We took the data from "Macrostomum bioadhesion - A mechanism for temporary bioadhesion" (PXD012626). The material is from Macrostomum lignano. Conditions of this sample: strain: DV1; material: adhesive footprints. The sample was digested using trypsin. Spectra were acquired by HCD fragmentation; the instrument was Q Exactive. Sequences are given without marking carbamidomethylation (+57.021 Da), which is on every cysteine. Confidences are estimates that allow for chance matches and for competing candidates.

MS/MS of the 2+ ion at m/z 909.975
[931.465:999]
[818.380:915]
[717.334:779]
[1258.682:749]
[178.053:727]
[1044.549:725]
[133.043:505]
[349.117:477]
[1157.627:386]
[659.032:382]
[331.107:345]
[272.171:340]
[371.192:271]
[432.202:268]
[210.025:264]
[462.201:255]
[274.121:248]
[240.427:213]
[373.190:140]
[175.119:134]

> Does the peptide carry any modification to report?
Nope.

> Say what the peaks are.
immonium C(cam) = 133.043 | y1 = 175.119 | y2 = 272.171 | internal CL = 274.121 | b3-H2O = 331.107 | b3 = 349.117 | internal CLV = 373.190 | y3 = 432.202 | b4 = 462.201 | y6 = 717.334 | y7 = 818.380 | y8 = 931.465 | y9 = 1044.549 | y10 = 1157.627 | y11 = 1258.682

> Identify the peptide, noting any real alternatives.
#1 STCLVTLLLTGVECPR | 99%

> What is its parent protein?
TNase-like domain-containing protein (BOX15_Mlig010255g1, A0A267EPY9), residues 585 to 600 (shared; other genes: 6).

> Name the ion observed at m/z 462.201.
The ion observed at m/z 462.201 is b4. It represents the first 4 residues (STCL), charge 1+.

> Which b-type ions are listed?
b3 and b4.

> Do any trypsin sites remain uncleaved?
The peptide contains none.